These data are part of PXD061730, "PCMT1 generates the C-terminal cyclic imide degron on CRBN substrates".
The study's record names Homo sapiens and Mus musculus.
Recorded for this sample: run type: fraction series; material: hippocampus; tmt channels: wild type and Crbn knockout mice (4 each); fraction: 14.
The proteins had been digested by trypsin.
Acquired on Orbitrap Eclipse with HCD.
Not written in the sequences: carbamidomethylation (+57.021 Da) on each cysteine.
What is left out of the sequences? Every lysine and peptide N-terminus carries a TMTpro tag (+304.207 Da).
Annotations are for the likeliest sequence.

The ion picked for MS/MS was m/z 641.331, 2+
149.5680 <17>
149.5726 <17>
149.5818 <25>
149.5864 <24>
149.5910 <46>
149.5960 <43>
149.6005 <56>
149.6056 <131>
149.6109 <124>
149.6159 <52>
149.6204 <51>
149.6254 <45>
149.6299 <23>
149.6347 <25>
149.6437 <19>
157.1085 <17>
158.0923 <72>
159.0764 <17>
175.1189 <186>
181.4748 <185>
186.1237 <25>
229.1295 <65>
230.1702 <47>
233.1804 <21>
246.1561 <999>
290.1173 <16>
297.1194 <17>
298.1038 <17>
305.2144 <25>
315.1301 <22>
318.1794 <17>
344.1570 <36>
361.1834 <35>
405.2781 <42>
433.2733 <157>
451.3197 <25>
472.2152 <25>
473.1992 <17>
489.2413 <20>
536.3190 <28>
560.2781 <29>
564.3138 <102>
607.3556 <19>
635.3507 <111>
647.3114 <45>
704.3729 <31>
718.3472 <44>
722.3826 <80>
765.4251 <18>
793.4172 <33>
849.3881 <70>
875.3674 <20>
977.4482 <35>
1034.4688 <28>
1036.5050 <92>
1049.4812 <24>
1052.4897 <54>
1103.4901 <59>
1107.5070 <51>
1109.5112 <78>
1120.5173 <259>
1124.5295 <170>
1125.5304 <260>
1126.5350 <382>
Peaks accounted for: 246.1561 (y(2)) | 175.1189 (y(1)) | 433.2733 (b(1)) | 635.3507 (b(3)) | 564.3138 (b(2)) | 1036.5050 (b(7)) | 722.3826 (b(4)) | 158.0923 (y(1)-NH3) | 849.3881 (y(8)) | 229.1295 (y(2)-NH3) | 647.3114 (y(6)) | 718.3472 (y(7)) | 405.2781 (a(1)) | 344.1570 (y(3)-NH3) | 361.1834 (y(3)) | 793.4172 (b(5)) | 704.3729 (b(4)-H2O) | 560.2781 (y(5)) | 536.3190 (a(2)) | 305.2144 (cleaved tag) | 472.2152 (y(4)-NH3) | 315.1301 (int. AQD) | 489.2413 (y(4)) | 607.3556 (a(3)) | 765.4251 (a(5)) | 157.1085 (y(1)-H2O) | 159.0764 (int. AS) | 290.1173 (int. MAS)
Likeliest peptide: QMASAQDAR (very high)
Chemical formula: C45[13C]7H89N15[15N]2O18S; Monoisotopic mass: 1280.6468 Da; Backbone bonds with an ion: 8 of 8; Specificity: one end was not made by the enzyme; Order taken from the database: none